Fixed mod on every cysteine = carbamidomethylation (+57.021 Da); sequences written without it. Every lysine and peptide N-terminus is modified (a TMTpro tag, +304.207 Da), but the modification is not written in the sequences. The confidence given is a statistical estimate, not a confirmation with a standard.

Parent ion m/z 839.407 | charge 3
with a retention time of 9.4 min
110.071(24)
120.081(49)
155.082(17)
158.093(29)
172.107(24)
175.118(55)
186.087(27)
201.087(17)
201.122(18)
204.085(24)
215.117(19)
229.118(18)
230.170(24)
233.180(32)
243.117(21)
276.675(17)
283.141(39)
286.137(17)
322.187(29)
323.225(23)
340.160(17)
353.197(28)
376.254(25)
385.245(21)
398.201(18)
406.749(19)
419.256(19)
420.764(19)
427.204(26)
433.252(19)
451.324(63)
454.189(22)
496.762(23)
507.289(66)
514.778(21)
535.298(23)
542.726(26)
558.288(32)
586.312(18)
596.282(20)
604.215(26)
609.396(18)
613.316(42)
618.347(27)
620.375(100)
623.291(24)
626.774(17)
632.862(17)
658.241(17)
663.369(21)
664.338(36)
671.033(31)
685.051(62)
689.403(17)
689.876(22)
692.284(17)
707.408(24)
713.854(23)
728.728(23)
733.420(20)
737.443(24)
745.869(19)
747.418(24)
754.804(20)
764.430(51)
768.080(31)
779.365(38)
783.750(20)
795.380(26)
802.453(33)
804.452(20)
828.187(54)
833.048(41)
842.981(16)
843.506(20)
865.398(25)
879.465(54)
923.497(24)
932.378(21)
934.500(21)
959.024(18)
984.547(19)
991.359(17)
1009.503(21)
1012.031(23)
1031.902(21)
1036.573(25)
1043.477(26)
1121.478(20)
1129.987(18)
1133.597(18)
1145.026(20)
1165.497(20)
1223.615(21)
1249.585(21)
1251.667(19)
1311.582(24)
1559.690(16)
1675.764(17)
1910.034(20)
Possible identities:
* AMLSGPGQFAENETN(deam)EVNFR	very high
Modifications: deamidation on N15
Monoisotopic mass: 2515.1974 Da
Share of listed intensity explained: 23%
Bonds covered: 11 of 19
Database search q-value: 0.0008
Source protein: Elongin-C (ELOC, Q15369)
Protein positions: 44-63
Peak identities: y(1) +R (175.118), y(2) +F (322.187), y(4) +VN (535.298), y(5) +E (664.338), y(6) +N(deam) (779.365), y(10)(2+) (626.774), b(1) +A (376.254), b(2) +M (507.289), b(3) +L (620.375), b(4) +S (707.408), b(5) +G (764.430), y(1)-17 (158.093), b(4)-18 (689.403), internal PGQ (283.141), internal GPGQ (340.160), imm(F) (120.081)

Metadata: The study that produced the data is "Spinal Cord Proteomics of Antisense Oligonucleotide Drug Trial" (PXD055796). The sample analysed here came from Homo sapiens. Experimental condition: run type: fraction series; material: spinal cord tissue; extract: high-pH reversed-phase peptide fraction; fraction: 60. Proteins were proteolysed with trypsin. The instrument in this experiment was Orbitrap Astral; ions were fragmented by HCD.